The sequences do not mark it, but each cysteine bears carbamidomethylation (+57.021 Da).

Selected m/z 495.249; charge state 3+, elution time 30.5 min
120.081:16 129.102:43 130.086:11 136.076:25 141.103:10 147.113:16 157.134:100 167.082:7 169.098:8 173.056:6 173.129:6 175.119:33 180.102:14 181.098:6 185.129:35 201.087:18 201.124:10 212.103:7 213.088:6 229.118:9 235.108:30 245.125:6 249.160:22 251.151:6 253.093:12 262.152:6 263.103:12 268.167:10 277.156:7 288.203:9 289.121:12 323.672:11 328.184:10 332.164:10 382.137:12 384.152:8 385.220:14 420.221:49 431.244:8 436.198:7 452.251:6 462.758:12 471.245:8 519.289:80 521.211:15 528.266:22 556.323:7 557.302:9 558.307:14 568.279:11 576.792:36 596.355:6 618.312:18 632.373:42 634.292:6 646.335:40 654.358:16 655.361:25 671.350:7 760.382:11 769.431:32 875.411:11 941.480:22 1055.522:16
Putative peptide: AIM[Oxidation]PNGDHIVSASR
Probability: 99%
PTMs: oxidation on M3; Elemental formula: C61H102N20O21S; Bond coverage: 10 of 13; Source protein: Platelet-activating factor acetylhydrolase IB subunit beta (PAFAH1B1, P43034); Taxon: Homo sapiens
Fragment ions:
  157.134 a2
  173.056 int GD
  175.119 y1
  185.129 b2
  212.103 int PN
  245.125 y2-NH3
  251.151 int HI
  253.093 int DH
  262.152 y2
  268.167 b3-CH4SO
  332.164 b3
  384.152 int PNGD
  385.220 y7^2+
  420.221 y4
  471.245 y9^2+
  519.289 y5
  521.211 int PNGDH
  528.266 y10^2+
  568.279 y11-NH3^2+
  576.792 y11^2+
  632.373 y6
  634.292 int PNGDHI
  769.431 y7
  941.480 y9
  1055.522 y10

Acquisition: organism=Homo sapiens. The sample: clinical group: histologically normal; time: fetal; material: liver; extract: basic reversed-phase peptide fractionation; method: basic reversed-phase fractionation, LTQ Orbitrap Elite; fraction: 07. Method used for fragmentation: HCD.